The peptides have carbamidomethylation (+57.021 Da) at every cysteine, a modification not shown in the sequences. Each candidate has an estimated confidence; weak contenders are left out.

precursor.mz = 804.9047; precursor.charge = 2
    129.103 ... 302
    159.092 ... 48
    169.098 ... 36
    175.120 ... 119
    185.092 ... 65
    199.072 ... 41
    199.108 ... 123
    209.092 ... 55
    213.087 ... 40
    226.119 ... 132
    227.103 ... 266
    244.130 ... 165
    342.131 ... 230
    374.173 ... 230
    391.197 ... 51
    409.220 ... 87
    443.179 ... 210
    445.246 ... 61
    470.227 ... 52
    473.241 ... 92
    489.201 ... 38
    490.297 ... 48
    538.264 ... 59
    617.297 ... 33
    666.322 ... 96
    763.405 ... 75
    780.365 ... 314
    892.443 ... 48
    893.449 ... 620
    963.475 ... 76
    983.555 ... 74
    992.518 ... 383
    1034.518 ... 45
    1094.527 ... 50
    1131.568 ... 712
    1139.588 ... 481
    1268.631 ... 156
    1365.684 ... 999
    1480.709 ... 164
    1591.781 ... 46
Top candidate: KDPEFVLNQEAYR
ID confidence: secure, 99%
Molecular formula: C72H109N19O23 | Calculated mass: 1607.7944 Da | Precursor mass error: +0.3 ppm | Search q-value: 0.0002 | Protein match: 3-isopropylmalate dehydratase small subunit (leuD2, A0ABY3YZF8) | Position in protein: 48-60 | Species: Streptomyces rimosus | Neutral mass: 1607.795 Da | Stretches of unproven order: A11-Y12
Interpreted peaks: 1365.684 = y11; 893.449 = y7; 1139.588 = y9; 992.518 = y8; 780.365 = y6; 227.103 = b2-NH3; 374.173 = int(PEF); 342.131 = int(DPE); 244.130 = b2; 1480.709 = y12; 1268.631 = y10; 226.119 = b2-H2O; 175.120 = y1; 666.322 = y5; 473.241 = int(PEFV); 409.220 = y3; 185.092 = int(DP-CO); 538.264 = y4; 470.227 = b4; 213.087 = int(DP); 489.201 = int(DPEF); 617.297 = b5

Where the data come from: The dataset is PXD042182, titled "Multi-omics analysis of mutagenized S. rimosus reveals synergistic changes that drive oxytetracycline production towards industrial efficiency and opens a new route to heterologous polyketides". The biological material was derived from Streptomyces rimosus subsp. rimosus. The peptides come from proteins digested with trypsin. The data come from Q Exactive HF. Where isotope peaks gave a fragment's charge, it was converted to its singly charged m/z.